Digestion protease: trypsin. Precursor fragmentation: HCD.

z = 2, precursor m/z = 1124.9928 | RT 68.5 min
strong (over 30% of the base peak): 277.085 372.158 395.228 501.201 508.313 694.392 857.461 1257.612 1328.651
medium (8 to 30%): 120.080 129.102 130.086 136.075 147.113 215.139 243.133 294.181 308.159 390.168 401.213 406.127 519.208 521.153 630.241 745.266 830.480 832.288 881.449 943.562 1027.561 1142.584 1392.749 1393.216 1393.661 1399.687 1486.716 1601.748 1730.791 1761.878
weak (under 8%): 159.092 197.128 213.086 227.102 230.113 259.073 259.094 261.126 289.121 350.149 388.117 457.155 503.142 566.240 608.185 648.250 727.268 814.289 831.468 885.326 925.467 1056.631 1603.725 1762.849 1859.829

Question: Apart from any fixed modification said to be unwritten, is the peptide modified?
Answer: Yes. Mods: oxidation on M3.

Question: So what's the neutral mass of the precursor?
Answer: First m/z − 1.00728, then × 2: 2247.971 Da.

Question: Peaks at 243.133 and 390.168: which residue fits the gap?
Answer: Difference 147.035, in line with methionine (M) with oxidation (residue mass 147.035).

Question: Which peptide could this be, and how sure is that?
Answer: {"EIM[+15.9949]EEDSAADDGIYWLTFK": 0.90}

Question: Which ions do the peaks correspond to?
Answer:
mz,ion
147.11,y1
294.18,y2
395.23,y3
508.31,y4
694.39,y5
857.46,y6
1027.56,y8
1142.58,y9
1257.61,y10
1328.65,y11
1399.69,y12
1486.72,y13
1601.75,y14
1730.79,y15
1859.83,y16
243.13,b2
390.17,b3
519.21,b4
648.25,b5
129.10,y1-H2O
130.09,y1-NH3
372.16,b3-H2O
501.20,b4-H2O
630.24,b5-H2O
745.27,b6-H2O
215.14,a2
230.11,internal SAA
259.07,internal M[+15.9949]E-H2O
259.09,internal EE
261.13,internal IM[+15.9949]
277.09,internal M[+15.9949]E
350.15,internal YW
388.12,internal M[+15.9949]EE-H2O
406.13,internal M[+15.9949]EE
521.15,internal M[+15.9949]EED
120.08,immonium F
136.08,immonium Y
159.09,immonium W

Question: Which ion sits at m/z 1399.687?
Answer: The signal at m/z 1399.687 corresponds to y12, namely the last 12 residues (AADDGIYWLTFK), charge 1+.

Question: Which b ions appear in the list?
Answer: b2, b3, b4 and b5.

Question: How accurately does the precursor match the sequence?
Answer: Calc. m/z 1125.0014, error -7.6 ppm.

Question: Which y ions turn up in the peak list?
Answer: y1, y2, y3, y4, y5, y6, y8, y9, y10, y11, y12, y13, y14, y15 and y16.